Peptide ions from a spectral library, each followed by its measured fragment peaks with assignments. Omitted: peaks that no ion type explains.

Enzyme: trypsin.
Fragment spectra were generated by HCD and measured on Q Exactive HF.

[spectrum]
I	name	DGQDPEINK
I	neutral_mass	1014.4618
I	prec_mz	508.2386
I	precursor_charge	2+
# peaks
mz: 84.045, int: 479 [E-H2O immonium]
mz: 84.082, int: 359 [K-NH3 immonium]
mz: 86.097, int: 91 [L/I immonium]
mz: 87.056, int: 28 [N immonium]
mz: 88.040, int: 454 [a1]
mz: 101.072, int: 699 [Q immonium]
mz: 102.056, int: 129 [E immonium]
mz: 129.103, int: 746 [y1-H2O]
mz: 130.087, int: 190 [y1-NH3]
mz: 145.061, int: 416 [a2]
mz: 147.113, int: 347 [y1]
mz: 155.046, int: 76 [b2-H2O]
mz: 173.056, int: 511 [b2]
mz: 185.093, int: 33 [DP-CO internal]
mz: 186.088, int: 139 [GQ internal]
mz: 199.108, int: 81 [PE-CO internal]
mz: 209.093, int: 50 [PE-H2O internal]
mz: 213.088, int: 92 [DP internal]
mz: 216.098, int: 60 [QD-CO internal]
mz: 227.103, int: 521 [PE internal]
mz: 228.135, int: 34 [IN internal]
mz: 243.145, int: 61 [y2-H2O]
mz: 244.094, int: 139 [QD internal]
mz: 244.129, int: 143 [y2-NH3]
mz: 261.156, int: 793 [y2]
mz: 273.119, int: 27 [a3]
mz: 283.104, int: 191 [b3-H2O]
mz: 284.087, int: 146 [b3-NH3]
mz: 300.672, int: 193 [y5²⁺]
mz: 301.115, int: 178 [b3]
mz: 324.120, int: 80 [DPE-H2O internal]
mz: 340.188, int: 147 [PEI internal]
mz: 342.130, int: 333 [DPE internal]
mz: 357.215, int: 59 [y3-NH3]
mz: 374.241, int: 367 [y3]
mz: 398.133, int: 23 [b4-H2O]
mz: 399.119, int: 88 [b4-NH3]
mz: 413.213, int: 66 [y7-H2O²⁺]
mz: 416.143, int: 100 [b4]
mz: 454.231, int: 82 [PEIN internal]
mz: 455.216, int: 148 [DPEI internal]
mz: 485.268, int: 33 [y4-H2O]
mz: 503.286, int: 120 [y4]
mz: 582.327, int: 64 [y5-H2O]
mz: 583.310, int: 77 [y5-NH3]
mz: 600.337, int: 999 [y5]
mz: 715.366, int: 181 [y6]
mz: 826.395, int: 57 [y7-NH3]
Assignment confidence: 99%

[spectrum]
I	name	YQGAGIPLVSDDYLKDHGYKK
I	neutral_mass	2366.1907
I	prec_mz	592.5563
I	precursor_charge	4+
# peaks
mz: 186.088, int: 319 [GAG internal]
mz: 257.126, int: 156 [QGA internal]
mz: 275.104, int: 191 [b2-NH3]
mz: 275.210, int: 444 [y2]
mz: 292.132, int: 568 [b2]
mz: 299.173, int: 304 [GAGI internal]
mz: 310.215, int: 258 [PLV internal]
mz: 318.095, int: 521 [SDD internal]
mz: 321.154, int: 83 [a3]
mz: 349.152, int: 303 [b3]
mz: 415.222, int: 69 [LVSD internal]
mz: 417.164, int: 149 [VSDD internal]
mz: 449.217, int: 85 [a5]
mz: 460.185, int: 92 [b5-NH3]
mz: 473.179, int: 95 [DHGY internal]
mz: 477.209, int: 303 [b5]
mz: 481.159, int: 195 [SDDY internal]
mz: 495.296, int: 440 [y4]
mz: 562.303, int: 472 [a6]
mz: 572.287, int: 194 [b6-H2O]
mz: 573.267, int: 331 [b6-NH3]
mz: 576.320, int: 232 [y9²⁺]
mz: 590.296, int: 933 [b6]
mz: 627.301, int: 213 [PLVSDD internal]
mz: 632.354, int: 999 [y5]
mz: 633.835, int: 285 [y10²⁺]
mz: 687.351, int: 167 [b7]
mz: 691.345, int: 160 [y11²⁺]
mz: 725.854, int: 213 [y12-H2O²⁺]
mz: 729.370, int: 342 [y6-H2O]
mz: 734.861, int: 806 [y12²⁺]
mz: 747.381, int: 506 [y6]
mz: 775.394, int: 217 [y13-H2O²⁺]
mz: 784.397, int: 801 [y13²⁺]
mz: 800.437, int: 165 [b8]
mz: 840.943, int: 306 [y14²⁺]
mz: 857.463, int: 82 [y7-H2O]
mz: 875.477, int: 573 [y7]
mz: 889.467, int: 392 [y15²⁺]
mz: 988.564, int: 353 [y8]
mz: 1151.622, int: 192 [y9]
mz: 1381.691, int: 70 [y11]
Assignment confidence: 99%